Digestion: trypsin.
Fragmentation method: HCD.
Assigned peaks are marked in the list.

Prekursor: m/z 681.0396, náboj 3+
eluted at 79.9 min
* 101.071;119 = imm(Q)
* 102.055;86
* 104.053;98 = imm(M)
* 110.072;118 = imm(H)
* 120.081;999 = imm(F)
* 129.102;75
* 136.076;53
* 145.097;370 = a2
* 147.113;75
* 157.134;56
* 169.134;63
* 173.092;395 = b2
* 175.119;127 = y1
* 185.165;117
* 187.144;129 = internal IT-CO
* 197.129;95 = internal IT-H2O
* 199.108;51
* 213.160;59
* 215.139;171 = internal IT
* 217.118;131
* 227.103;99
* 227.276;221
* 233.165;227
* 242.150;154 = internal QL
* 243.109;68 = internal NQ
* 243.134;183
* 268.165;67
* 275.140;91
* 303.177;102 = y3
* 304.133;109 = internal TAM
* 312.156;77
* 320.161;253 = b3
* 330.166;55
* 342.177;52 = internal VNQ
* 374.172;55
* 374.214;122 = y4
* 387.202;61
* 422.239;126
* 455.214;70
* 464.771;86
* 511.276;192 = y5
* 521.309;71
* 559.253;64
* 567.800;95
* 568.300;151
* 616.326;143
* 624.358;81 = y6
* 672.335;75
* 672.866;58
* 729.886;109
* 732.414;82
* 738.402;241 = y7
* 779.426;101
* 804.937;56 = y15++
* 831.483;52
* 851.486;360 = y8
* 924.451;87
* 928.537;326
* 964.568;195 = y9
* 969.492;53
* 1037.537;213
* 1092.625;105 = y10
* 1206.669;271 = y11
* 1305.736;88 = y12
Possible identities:
* TAFITAMVNQLLNIHAGAR | 99%
Elemental formula: C90H149N27O25S; Bond coverage: 14 of 18; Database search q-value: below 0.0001; Observed mass: 2040.097 Da